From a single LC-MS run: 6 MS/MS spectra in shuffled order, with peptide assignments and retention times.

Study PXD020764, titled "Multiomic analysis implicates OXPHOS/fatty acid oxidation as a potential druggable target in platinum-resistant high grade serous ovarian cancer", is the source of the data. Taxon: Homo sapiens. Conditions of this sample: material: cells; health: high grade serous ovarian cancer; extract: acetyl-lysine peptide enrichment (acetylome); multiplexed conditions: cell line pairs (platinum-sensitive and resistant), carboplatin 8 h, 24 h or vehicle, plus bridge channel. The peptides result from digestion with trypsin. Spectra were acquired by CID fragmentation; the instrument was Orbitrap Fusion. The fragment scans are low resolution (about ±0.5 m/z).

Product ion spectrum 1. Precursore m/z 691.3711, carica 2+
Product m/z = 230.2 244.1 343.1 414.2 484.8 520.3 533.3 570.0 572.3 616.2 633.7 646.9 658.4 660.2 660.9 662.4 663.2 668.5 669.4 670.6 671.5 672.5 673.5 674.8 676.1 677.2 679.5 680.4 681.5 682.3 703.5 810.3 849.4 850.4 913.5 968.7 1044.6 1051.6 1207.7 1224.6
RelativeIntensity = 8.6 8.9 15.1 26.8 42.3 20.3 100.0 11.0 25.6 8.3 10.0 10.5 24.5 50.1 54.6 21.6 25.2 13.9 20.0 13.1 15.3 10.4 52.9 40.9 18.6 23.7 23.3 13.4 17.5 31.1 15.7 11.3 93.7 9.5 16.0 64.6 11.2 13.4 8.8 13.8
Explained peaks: 679.5 = y5, 849.4 = y6 +K(+42.01), 1051.6 = y8 +SD, 533.3 = b3 +(+229.16)-TSD, 913.5 = b6 +K(+42.01)PL, 1044.6 = b7 +M, 1207.7 = b8 +Y, 662.4 = y5-NH3, 682.3 = precursor-H2O++, 680.4 = y5 M+1, 850.4 = y6 M+1
Peptide call: (+229.16)-TSDK(+42.01)PLMYR
Confidence: 99%
Other possibilities: none close
Elution time: 43.3 minutes

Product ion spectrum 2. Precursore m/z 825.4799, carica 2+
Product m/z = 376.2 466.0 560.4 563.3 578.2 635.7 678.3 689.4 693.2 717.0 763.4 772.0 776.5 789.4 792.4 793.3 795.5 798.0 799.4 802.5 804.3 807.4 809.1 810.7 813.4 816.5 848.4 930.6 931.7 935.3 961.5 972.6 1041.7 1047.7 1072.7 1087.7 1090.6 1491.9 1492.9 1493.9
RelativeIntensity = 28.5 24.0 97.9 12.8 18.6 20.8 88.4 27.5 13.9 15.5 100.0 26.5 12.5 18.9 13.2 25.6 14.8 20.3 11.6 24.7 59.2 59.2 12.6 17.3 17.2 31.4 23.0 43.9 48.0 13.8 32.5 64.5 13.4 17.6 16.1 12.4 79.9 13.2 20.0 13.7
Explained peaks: 376.2 = y1 +K(+229.16), 560.4 = y3 +PS, 689.4 = y4 +E, 802.5 = y5 +L, 972.6 = y6 +K(+42.01), 1087.7 = y7 +D, 563.3 = b3 +(+229.16)-GYL, 678.3 = b4 +D, 848.4 = b5 +K(+42.01), 961.5 = b6 +L, 1090.6 = b7 +E, 1072.7 = b7-H2O, 816.5 = precursor-H2O++
Peptide call: (+229.16)-GYLDK(+42.01)LEPSK(+229.16)
Confidence: 99%
Other possibilities: none close
Elution time: 76.2 minutes

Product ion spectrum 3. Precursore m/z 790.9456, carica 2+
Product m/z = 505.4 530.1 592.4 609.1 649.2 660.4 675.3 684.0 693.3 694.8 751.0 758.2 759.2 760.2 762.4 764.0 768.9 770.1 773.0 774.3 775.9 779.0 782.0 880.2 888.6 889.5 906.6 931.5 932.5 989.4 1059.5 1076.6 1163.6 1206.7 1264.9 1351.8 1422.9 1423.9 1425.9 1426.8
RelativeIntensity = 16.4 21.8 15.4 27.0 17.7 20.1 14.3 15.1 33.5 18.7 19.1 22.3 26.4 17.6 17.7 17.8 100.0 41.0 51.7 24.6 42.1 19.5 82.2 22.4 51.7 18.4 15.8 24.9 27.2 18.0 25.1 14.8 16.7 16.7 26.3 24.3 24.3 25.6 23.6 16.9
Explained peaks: 888.6 = y7, 989.4 = y8 +T, 1076.6 = y9 +S, 1163.6 = y10 +S, 1264.9 = y11 +T, 505.4 = b3 +(+229.16)-STS, 592.4 = b4 +S, 693.3 = b5 +T, 1059.5 = b8 +PVK(+42.01), 1206.7 = b9 +F, 762.4 = a6, 675.3 = b5-H2O or y5-NH3, 782.0 = precursor-H2O++
Peptide call: (+229.16)-STSSTPVK(+42.01)FISR
Confidence: 99%
Other possibilities: none close
Elution time: 57.1 minutes

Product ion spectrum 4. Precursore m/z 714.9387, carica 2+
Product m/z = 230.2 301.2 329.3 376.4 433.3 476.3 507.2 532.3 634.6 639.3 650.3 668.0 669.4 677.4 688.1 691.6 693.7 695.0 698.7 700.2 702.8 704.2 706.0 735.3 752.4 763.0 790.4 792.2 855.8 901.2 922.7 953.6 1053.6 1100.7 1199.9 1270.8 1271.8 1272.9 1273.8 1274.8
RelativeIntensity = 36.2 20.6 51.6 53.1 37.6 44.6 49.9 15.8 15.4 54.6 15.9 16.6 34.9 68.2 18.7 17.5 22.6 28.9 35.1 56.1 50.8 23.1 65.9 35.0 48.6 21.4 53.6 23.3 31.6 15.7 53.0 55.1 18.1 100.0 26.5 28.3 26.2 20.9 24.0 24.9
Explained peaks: 376.4 = y1 +K(+229.16), 507.2 = y2 +M, 677.4 = y3 +K(+42.01), 790.4 = y4 +L, 953.6 = y5 +Y, 1100.7 = y6 +F, 329.3 = b1 +(+229.16)-V, 476.3 = b2 +F, 639.3 = b3 +Y, 752.4 = b4 +L, 922.7 = b5 +K(+42.01), 1053.6 = b6 +M, 301.2 = a1, 706.0 = precursor-H2O++
Peptide call: (+229.16)-VFYLK(+42.01)MK(+229.16)
Confidence: 99%
Other possibilities: none close
Elution time: 100.4 minutes

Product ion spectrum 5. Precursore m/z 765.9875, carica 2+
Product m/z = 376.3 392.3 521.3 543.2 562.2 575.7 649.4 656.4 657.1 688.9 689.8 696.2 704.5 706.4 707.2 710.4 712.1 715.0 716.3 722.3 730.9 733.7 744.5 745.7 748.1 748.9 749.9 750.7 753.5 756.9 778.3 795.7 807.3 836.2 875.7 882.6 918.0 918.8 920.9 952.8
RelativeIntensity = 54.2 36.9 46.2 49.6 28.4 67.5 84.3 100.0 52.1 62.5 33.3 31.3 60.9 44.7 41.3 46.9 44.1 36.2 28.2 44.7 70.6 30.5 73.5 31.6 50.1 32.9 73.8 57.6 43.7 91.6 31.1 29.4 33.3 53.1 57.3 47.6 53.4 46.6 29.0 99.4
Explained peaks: 376.3 = y1 +K(+229.16), 562.2 = y2 +W, 649.4 = y3 +S, 875.7 = y5 +LL, 543.2 = b3 +(+229.16)-EAL, 656.4 = b4 +L, 882.6 = b6 +LL, 756.9 = precursor-H2O++
Peptide call: (+229.16)-EALLLLSWK(+229.16)
Confidence: 99%
Other possibilities: none close
Elution time: 135.8 minutes

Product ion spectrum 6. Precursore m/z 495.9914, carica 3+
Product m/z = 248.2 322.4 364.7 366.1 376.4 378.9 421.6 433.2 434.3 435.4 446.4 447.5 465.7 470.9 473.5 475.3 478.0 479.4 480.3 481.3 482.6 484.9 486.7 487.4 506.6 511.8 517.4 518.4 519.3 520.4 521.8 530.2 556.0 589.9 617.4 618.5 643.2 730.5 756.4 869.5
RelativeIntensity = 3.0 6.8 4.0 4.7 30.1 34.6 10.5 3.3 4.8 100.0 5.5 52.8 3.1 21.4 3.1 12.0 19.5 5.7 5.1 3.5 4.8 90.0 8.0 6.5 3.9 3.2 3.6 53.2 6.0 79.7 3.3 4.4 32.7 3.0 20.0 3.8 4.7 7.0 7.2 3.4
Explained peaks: 376.4 = y1 +K(+229.16), 447.5 = y2 +A, 518.4 = y3 +A, 617.4 = y4 +V, 730.5 = y5 +L, 756.4 = b4, 378.9 = b4++, 869.5 = b5 +L, 435.4 = b5++, 484.9 = b6++ +V, 520.4 = b7++ +A, 556.0 = b8++ +A, 519.3 = y3 M+1, 618.5 = y4 M+1
Peptide call: (+229.16)-YHLLLVAAK(+229.16)
Confidence: 99%
Other possibilities: none close
Elution time: 78.0 minutes